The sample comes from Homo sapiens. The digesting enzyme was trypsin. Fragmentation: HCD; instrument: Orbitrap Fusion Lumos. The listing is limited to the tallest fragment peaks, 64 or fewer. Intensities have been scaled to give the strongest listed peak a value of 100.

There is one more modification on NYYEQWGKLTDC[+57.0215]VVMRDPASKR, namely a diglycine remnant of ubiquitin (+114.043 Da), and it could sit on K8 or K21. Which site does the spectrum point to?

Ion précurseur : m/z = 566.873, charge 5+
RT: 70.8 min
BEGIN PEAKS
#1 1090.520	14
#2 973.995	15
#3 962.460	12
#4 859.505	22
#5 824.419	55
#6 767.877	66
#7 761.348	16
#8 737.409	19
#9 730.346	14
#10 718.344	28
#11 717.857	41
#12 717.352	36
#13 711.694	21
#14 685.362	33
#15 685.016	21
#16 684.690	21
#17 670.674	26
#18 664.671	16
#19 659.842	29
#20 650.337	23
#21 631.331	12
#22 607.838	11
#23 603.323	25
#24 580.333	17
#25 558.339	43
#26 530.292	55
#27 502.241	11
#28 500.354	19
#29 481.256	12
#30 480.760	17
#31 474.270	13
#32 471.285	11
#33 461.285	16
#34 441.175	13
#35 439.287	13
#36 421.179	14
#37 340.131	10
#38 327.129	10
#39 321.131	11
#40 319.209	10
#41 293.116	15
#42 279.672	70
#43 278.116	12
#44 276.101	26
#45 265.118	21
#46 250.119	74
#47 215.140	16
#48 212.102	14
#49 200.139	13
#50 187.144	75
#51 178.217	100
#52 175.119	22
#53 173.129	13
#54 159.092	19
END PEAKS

K8 carries the modification: NYYEQWGK[+114.0429]LTDC[+57.0215]VVMRDPASKR. Fits K8, not K21: y5 2+ at 279.672, y13 2+ at 767.877 and y14 2+ at 824.419.

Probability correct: 0.99
Peak annotations: 187.144: int LT-CO | 250.119: a2 | 279.672: y5 2+ | 767.877: y13 2+ | 824.419: y14 2+ | 530.292: y9 2+ | 558.339: y5 | 717.857: y12 2+ isotope | 717.352: y12 2+ | 659.842: y11 2+ | 175.119: y1 | 265.118: int YE-CO | 711.694: y17 3+ | 159.092: imm W | 480.760: y8 2+ | 461.285: y4 | 215.140: int LT | 293.116: int YE | 973.995: y16 2+ | 441.175: b3 | 278.116: b2 | 502.241: int VMRD